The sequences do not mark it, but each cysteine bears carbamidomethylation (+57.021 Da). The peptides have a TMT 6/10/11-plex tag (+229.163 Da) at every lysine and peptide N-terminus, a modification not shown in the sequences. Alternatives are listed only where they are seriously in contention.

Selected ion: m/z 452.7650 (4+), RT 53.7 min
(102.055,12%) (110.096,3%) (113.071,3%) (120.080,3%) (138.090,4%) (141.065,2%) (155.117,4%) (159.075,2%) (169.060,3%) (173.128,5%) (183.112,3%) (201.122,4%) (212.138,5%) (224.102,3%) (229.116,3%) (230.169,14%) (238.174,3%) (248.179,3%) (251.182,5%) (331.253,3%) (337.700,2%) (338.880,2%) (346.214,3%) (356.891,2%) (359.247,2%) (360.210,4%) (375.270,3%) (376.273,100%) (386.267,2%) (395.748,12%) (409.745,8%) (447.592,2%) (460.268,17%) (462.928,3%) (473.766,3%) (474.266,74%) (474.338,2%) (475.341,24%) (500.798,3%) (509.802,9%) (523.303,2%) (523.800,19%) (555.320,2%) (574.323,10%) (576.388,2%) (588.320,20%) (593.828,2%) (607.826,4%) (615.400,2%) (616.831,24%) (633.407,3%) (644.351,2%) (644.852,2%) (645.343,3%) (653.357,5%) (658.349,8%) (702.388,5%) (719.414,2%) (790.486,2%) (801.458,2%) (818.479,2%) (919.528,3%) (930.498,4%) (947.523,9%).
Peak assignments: y1+ +K at 376.27 | y2+ +V at 475.34 | y2++ at 238.17 | y3+ +T at 576.39 | y4+ +G at 633.41 | b1+ +R at 386.27 | b3+ +WF at 719.41 | b3++ at 360.21 | b4+ +V at 818.48 | b4++ at 409.75 | b5+ +E at 947.52 | b5++ at 474.27 | b6++ +V at 523.80 | b7++ +E at 588.32 | b8++ +G at 616.83 | y1-NH3+ at 359.25 | y4-H2O+ at 615.40 | b2-NH3+ at 555.32 | b3-NH3+ at 702.39 | b4-NH3+ at 801.46 | b5-NH3+ at 930.50 | b8-H2O++ at 607.83 | b9-H2O++ at 658.35 | a4+ at 790.49 | a5+ at 919.53 | int GT-H2O at 141.07 | int GT at 159.08 | int TV-CO at 173.13 | int TV-H2O at 183.11 | int TV at 201.12 | int VE at 229.12 | imm E at 102.06 | imm F at 120.08 | tag ion at 230.17
ID: RWFVEVEGTVK [confident]
Mods: only the fixed ones; Elemental formula: C79[13C]8H136N18[15N]2O21; Error: -4.9 ppm; Share of listed intensity explained: 75%; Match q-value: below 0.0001; Organism: Mus musculus; Measured neutral mass: 1807.031 Da; Stretches of unproven order: W2-F3

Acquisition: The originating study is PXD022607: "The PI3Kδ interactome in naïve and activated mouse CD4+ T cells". The biological material was derived from Mus musculus. Experimental condition: material: CD4+ T cell blasts; extract: streptavidin affinity purification; mixed: p110δ-AviTag vs control pull-down, unstimulated vs TCR-stimulated. The proteins underwent trypsin digestion. Mass spectrometer Q Exactive Plus, fragmentation HCD.